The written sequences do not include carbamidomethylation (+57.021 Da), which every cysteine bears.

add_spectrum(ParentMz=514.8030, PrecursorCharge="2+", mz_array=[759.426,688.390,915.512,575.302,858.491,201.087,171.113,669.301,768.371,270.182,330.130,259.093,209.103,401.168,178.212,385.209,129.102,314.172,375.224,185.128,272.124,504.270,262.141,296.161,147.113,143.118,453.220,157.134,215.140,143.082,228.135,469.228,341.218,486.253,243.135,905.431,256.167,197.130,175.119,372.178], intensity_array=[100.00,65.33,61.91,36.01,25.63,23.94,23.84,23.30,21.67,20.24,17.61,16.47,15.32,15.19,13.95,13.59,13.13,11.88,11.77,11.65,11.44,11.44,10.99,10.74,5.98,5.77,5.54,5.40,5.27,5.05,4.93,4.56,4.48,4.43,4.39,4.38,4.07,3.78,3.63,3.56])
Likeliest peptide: LGVALAELDK (confidence 0.99)
Explained intensity: 75%
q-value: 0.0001
Fragment ions:
147.11,y1 +K
262.14,y2 +D
375.22,y3 +L
504.27,y4 +E
575.30,y5 +A
688.39,y6 +L
759.43,y7 +A
858.49,y8 +V
915.51,y9 +G
171.11,b2 +LG
270.18,b3 +V
341.22,b4 +A
129.10,y1-H2O
486.25,y4-H2O
143.12,a2
157.13,internal AL-CO
185.13,internal AL
201.09,internal AE
215.14,internal EL-CO
228.14,internal GVA
243.14,internal EL
256.17,internal ALA
296.16,internal LAE-H2O
314.17,internal LAE
385.21,internal ALAE

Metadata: Organisms in this study: Spodoptera frugiperda and Trichoplusia ni. The sample: strain: High Five; material: cells; extract: tryptic peptides, high pH reversed-phase prefractionated; method: MaxQuant Andromeda peak list, HCD FTMS. The digestion used trypsin. Where isotope peaks gave a fragment's charge, it was converted to its singly charged m/z.